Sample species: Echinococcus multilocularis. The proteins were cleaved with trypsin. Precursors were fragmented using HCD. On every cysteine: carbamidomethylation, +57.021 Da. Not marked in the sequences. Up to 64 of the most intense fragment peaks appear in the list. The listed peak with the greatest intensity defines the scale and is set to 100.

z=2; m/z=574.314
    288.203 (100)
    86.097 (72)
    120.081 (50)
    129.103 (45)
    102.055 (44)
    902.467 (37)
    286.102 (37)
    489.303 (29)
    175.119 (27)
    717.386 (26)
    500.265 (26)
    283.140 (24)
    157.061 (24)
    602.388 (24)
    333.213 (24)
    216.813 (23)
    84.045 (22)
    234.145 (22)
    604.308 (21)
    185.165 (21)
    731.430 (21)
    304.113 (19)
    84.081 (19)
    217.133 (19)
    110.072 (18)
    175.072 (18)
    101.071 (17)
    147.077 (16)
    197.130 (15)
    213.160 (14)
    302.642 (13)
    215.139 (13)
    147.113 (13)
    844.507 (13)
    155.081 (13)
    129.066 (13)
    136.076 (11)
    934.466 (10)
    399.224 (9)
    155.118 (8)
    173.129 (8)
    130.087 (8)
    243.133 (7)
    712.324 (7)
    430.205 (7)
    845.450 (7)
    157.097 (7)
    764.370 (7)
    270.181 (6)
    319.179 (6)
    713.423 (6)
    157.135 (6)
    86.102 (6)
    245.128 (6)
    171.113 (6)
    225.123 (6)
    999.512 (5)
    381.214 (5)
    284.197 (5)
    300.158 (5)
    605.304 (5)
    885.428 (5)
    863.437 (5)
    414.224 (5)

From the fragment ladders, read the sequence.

The neutral mass of the precursor (m/z 574.314, 2+) is 1146.613 Da.

The y ions, taken from the C-terminus, build up from water plus a proton (19.018):
y1 147.113: +128.095 = K
y2 234.145: +87.032 = S
y3 333.213: +99.068 = V
y(n) 489.303: +156.090 = maybe R, or G + V; order not shown
y(n) 602.388: +113.085 = L/I
y(n) 731.430: +129.042 = E
y(n) 844.507: +113.077 = L/I
Spacing between the final y ion and MH+: 303.11 = residues left unassigned

Series: b; read from: N-terminus; start: a proton (1.007):
b2 175.072: +174.065 = a gap consistent with S + S
b3 304.113: +129.041 = E

Putting the steps together: [174.065]ELEL[156.090]VSK. This is not a full sequence. Any L could be I.

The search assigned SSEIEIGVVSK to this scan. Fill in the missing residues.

- SS: calculated 174.064, observed 174.065
- GV: calculated 156.090, observed 156.090
The peptide's calculated mass is 1146.613 Da.

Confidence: 0.99
Peak identities: immonium E-H2O 84.045, immonium K-NH3 84.081, immonium L/I 86.097, immonium E 102.055, y1-H2O 129.103, y1-NH3 130.087, a2 147.077, y1 147.113, b2-H2O 157.061, b2 175.072, y2 234.145, int. IGV 270.181, b3-H2O 286.102, int. EIG 300.158, b3 304.113, y3 333.213, int. EIGV 399.224, y5 489.303, y6 602.388, y7-H2O 713.423, y7 731.430, y8 844.507
Probable co-eluting peptide: FPGQLNSDLR [z=2] - y1 175.119, b2 245.128, y2 288.203, y5 604.308, y6 717.386, y7 845.450, y8 902.467